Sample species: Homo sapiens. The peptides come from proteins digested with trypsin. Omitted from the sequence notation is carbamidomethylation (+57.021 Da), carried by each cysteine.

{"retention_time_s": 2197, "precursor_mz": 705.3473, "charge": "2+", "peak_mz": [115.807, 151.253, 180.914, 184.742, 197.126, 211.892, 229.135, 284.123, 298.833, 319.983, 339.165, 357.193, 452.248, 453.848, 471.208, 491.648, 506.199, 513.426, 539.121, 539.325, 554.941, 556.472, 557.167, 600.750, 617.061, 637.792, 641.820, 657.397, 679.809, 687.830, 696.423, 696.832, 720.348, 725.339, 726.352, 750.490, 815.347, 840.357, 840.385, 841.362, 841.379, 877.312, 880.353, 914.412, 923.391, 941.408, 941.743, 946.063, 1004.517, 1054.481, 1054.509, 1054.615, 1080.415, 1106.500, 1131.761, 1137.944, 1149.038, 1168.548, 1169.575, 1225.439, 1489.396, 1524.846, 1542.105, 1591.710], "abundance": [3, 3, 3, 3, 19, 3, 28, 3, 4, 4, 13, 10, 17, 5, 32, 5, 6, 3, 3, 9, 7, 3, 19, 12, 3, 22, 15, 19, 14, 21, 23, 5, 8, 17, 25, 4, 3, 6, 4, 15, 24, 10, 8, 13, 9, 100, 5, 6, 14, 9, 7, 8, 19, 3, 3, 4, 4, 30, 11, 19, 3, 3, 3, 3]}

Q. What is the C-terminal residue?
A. Arginine (R).

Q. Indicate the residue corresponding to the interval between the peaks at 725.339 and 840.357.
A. They sit 115.018 apart, and that matches aspartate (D) (residue mass 115.027).

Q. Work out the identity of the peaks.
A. 725.339 -> y5, 840.357 -> y6, 941.408 -> y7, 471.208 -> y7++, 1054.509 -> y8, 1168.548 -> y9, 923.391 -> y7-H2O, 339.165 -> b3-NH3, 452.248 -> b4-NH3, 696.832 -> precursor-NH3++, 557.167 -> int. TDY[+79.9663]P

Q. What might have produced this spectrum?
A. QINLTDY[+79.9663]PIPR
Estimated probability: 0.99

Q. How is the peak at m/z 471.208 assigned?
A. Peak m/z 471.208 -> y7++: the last 7 residues (TDYPIPR), charge 2+.